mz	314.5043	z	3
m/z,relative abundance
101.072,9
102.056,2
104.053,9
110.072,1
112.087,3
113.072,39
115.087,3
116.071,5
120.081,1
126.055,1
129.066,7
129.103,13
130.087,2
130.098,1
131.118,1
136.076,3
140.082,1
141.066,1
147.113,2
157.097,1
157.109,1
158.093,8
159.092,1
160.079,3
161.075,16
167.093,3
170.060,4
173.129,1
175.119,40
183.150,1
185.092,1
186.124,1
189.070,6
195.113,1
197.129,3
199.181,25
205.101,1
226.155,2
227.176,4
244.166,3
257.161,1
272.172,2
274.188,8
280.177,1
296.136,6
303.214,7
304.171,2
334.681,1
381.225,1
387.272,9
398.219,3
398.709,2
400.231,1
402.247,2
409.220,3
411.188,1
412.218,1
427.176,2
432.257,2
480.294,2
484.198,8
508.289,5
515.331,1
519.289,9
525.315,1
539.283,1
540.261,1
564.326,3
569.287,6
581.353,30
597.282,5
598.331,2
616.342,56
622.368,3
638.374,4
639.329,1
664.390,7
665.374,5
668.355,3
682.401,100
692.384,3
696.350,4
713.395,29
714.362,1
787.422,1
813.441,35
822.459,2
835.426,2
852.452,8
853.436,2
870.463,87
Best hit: AGMTH[Carbamidomethyl]IVR
Conf.: high
Formula: C39H68N14O11S; Monoisotopic mass: 940.4913 Da; Error: -0.2 ppm; Matched intensity: 60%; Backbone bonds with an ion: 7 of 7; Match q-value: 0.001; Order not shown by the fragments: none
Fragment assignments: a2 at 101.072 | Imm-M at 104.053 | Imm-H at 110.072 | Imm-R-NH3 at 112.087 | b2 at 129.066 | y1-H2O at 157.109 | y1-NH3 at 158.093 | internal GM-CO at 161.075 | y1 at 175.119 | internal GM at 189.070 | y2-NH3 at 257.161 | y2 at 274.188 | internal TH[Carbamidomethyl] at 296.136 | y3 at 387.272 | y6-H2O++ at 398.219 | y6-NH3++ at 398.709 | internal TH[Carbamidomethyl]I at 409.220 | internal MTH[Carbamidomethyl] at 427.176 | internal GMTH[Carbamidomethyl] at 484.198 | internal TH[Carbamidomethyl]IV at 508.289 | internal MTH[Carbamidomethyl]I at 540.261 | y4-NH3 at 564.326 | y4 at 581.353 | y5-H2O at 664.390 | y5-NH3 at 665.374 | y5 at 682.401 | y6 at 813.441 | y7-H2O at 852.452 | y7-NH3 at 853.436 | y7 at 870.463

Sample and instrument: The sample comes from Mus musculus. Proteins were digested with trypsin. Instrument | Q Exactive HF. Peaks come from MaxQuant's processed lists, in which most multiply charged fragments are given as 1+.